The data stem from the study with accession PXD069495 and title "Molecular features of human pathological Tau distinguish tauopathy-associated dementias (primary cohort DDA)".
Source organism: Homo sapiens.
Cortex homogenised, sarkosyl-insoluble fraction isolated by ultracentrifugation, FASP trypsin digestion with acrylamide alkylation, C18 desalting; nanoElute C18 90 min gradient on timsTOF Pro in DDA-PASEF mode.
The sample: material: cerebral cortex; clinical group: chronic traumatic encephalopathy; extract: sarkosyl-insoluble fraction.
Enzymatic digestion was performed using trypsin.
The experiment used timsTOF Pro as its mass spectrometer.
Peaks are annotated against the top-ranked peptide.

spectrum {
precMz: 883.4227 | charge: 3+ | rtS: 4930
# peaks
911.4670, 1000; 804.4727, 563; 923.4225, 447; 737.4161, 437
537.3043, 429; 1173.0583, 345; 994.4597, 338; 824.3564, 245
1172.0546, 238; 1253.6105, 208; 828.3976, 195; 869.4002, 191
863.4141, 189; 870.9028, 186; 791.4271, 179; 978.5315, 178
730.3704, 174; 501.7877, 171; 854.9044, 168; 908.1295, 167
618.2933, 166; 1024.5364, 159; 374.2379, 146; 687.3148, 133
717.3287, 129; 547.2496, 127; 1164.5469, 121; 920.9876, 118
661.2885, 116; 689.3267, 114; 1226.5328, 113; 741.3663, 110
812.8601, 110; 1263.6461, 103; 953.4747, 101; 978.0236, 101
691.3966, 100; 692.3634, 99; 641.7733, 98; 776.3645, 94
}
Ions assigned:
374.2379  y3+
537.3043  y4+
737.4161  y6+
911.4670  y7+
1024.5364  y8+
1253.6105  y10+
863.4141  y15++
1172.0546  y21++
547.2496  b6+
661.2885  b7+
824.3564  b8+
923.4225  b9+
994.4597  b10+
854.9044  y15-NH3++
Hits: {"AYAPSGNYVAC(+71.04)GGLDNIC(+71.04)SIYNLK": "almost certain, 99%"}
Error: +2.0 ppm
Share of listed intensity explained: 51%
Cleavages seen: 12 of 23
Stretches of unproven order: A1-A3, P4-G6, C11-L14, D15-N16, S19-I20, N22-K24